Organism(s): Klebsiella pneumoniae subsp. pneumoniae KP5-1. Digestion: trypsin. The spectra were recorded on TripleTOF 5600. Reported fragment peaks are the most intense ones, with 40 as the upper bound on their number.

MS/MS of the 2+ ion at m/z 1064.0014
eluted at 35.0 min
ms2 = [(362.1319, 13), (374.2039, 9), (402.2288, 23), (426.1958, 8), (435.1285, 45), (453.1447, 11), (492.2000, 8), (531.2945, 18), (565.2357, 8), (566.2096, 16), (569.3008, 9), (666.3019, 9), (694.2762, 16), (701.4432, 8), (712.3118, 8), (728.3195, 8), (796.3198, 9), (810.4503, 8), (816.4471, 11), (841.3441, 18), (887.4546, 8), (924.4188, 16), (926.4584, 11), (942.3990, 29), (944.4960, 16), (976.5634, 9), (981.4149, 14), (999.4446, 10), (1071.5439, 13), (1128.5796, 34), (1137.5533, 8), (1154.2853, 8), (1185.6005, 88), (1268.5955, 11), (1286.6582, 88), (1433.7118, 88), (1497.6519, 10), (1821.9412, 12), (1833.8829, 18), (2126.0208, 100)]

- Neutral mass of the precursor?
  (m/z − 1.00728) × 2 = 2125.988 Da.

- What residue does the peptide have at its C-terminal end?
  The residue is lysine (K).

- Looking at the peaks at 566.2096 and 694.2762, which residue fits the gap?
  The difference is 128.0666, which corresponds to glutamine (Q), residue mass 128.0586.

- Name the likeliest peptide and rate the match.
  - EYC[Carbamidomethyl]LQFTGPSGADAVEAALK (near certain)

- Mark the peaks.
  {"435.13": "b3-H2O", "453.14": "b3", "531.29": "y5", "565.24": "YC[Carbamidomethyl]LQ internal", "566.21": "b4", "694.28": "b5", "701.44": "y7", "816.45": "y8", "841.34": "b6", "887.45": "y9", "924.42": "b7-H2O", "926.46": "y10-H2O", "942.40": "b7", "944.50": "y10", "981.41": "b8-H2O", "999.44": "b8", "1128.58": "y12", "1185.60": "y13", "1268.60": "y14-H2O", "1286.66": "y14", "1433.71": "y15", "1497.65": "b14"}

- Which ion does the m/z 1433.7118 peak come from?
  m/z 1433.7118 is labelled y15, which refers to the last 15 residues (FTGPSGADAVEAALK), charge 1+.